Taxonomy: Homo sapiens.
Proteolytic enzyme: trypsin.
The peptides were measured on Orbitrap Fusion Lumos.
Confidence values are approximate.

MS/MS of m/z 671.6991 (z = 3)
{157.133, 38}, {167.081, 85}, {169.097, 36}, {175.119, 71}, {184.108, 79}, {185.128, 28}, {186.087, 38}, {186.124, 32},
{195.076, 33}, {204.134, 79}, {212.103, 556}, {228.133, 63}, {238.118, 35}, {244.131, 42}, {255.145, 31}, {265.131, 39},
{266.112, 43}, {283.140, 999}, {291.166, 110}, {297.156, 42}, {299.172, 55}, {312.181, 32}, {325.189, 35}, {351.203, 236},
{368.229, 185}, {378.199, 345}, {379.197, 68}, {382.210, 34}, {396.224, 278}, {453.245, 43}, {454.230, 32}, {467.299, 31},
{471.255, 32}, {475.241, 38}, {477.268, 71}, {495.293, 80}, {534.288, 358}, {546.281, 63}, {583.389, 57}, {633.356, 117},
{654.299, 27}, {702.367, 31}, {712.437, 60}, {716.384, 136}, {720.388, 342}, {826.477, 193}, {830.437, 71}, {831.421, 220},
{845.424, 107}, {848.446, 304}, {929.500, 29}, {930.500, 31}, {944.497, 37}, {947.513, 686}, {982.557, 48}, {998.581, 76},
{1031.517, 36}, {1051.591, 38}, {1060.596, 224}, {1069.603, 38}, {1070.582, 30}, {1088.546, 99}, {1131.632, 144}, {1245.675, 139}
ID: RITIVENVGSVEGLAYHR, probability 0.90
Mods: none
Formula: C88H145N27O27
Theoretical neutral mass: 2012.0803 Da
Precursor error: -2.4 ppm
Matched intensity: 15%
Bond coverage: 13 of 17
Protein: Prolow-density lipoprotein receptor-related protein 1 (LRP1, Q07954)
Taxon: Homo sapiens
Interpreted peaks: y1 = 175.12, b3 2+ = 186.12, y4-NH3 2+ = 265.13, y2 = 312.18, b4-NH3 = 467.30, y3 = 475.24, y4 = 546.28, b5 = 583.39, b6 = 712.44, y6 = 716.38, b7 = 826.48, y7 = 845.42, y8 = 944.50, b9 = 982.56, y9 = 1031.52, b10-H2O = 1051.59, b10 = 1069.60, y10 = 1088.55